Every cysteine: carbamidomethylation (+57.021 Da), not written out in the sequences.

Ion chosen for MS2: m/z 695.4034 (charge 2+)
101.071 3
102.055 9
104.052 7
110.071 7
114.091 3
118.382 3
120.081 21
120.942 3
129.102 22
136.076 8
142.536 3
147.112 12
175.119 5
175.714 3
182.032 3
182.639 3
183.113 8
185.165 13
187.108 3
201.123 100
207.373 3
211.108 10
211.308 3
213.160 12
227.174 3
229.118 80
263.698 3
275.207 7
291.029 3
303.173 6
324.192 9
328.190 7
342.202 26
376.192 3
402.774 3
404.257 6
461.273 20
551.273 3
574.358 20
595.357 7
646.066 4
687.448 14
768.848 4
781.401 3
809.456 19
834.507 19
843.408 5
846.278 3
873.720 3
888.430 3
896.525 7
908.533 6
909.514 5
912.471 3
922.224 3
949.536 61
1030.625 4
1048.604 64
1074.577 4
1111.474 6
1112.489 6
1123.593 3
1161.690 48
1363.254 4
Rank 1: [+42.0106]-SVLVDFLIGSGLK (almost certain, 99%)
PTMs: acetylation on the N-terminus
Matched intensity: 74%
Cleavages seen: 9 of 12
Protein: Inositol-3-phosphate synthase 1 (ISYNA1, Q9NPH2)
Protein's organism: Homo sapiens
Order not shown by the fragments: S1-V2, S10-L12
Peaks accounted for: 102.055 (a1) | 120.081 (F immonium) | 129.102 (y1-18) | 147.112 (y1) | 185.165 (internal VL-28) | 201.123 (a2) | 211.108 (b2-18) | 213.160 (internal VL) | 227.174 (internal LI) | 229.118 (b2) | 324.192 (b3-18) | 342.202 (b3) | 404.257 (y4) | 461.273 (y5) | 574.358 (y6) | 687.448 (y7) | 834.507 (y8) | 949.536 (y9) | 1048.604 (y10) | 1161.690 (y11)

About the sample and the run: The sample under study is from Homo sapiens. Peptides were produced with trypsin as the protease. The spectra were recorded with HCD fragmentation.